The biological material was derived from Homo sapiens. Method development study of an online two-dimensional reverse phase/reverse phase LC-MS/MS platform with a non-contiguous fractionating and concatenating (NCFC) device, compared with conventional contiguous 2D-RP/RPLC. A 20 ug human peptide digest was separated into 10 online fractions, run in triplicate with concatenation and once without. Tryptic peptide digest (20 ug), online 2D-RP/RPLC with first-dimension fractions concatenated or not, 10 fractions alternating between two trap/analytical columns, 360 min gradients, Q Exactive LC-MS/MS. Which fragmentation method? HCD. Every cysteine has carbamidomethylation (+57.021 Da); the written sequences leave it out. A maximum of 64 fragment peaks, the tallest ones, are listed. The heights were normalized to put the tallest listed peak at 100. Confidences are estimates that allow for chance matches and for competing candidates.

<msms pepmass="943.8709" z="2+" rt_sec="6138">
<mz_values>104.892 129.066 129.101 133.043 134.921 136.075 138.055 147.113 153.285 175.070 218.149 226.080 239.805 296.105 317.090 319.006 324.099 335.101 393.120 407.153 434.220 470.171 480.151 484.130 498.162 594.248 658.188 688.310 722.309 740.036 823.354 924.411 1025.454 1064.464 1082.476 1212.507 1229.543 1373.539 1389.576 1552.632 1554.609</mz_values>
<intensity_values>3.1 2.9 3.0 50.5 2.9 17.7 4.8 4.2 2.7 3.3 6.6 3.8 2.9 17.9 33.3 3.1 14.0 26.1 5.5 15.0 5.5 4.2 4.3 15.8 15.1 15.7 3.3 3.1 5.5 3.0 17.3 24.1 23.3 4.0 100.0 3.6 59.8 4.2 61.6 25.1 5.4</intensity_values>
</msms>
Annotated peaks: y1 (147.11); y2 (218.15); y4 (434.22); y5 (594.25); y6 (722.31); y7 (823.35); y8 (924.41); y9 (1025.45); y10 (1082.48); y11 (1229.54); y12 (1389.58); y13 (1552.63); b2 (175.07); b3 (335.10); b4 (498.16); b5 (658.19); y1-H2O (129.10); y10-H2O (1064.46); y11-NH3 (1212.51); b3-H2O (317.09); b4-H2O (480.15); a4 (470.17); int(CY-CO) (296.11); int(CY) (324.10); int(CYC) (484.13); immonium C(cam) (133.04); immonium Y (136.08)
Candidate: SSCYCFGTTTQCSEAK
Confidence in the match: firm
Chemical formula: C75H115N21O30S3
Error: -0.4 ppm
Explained intensity: 90%
Bond coverage: 13 of 15
Order not fixed by the main ion series: S13-E14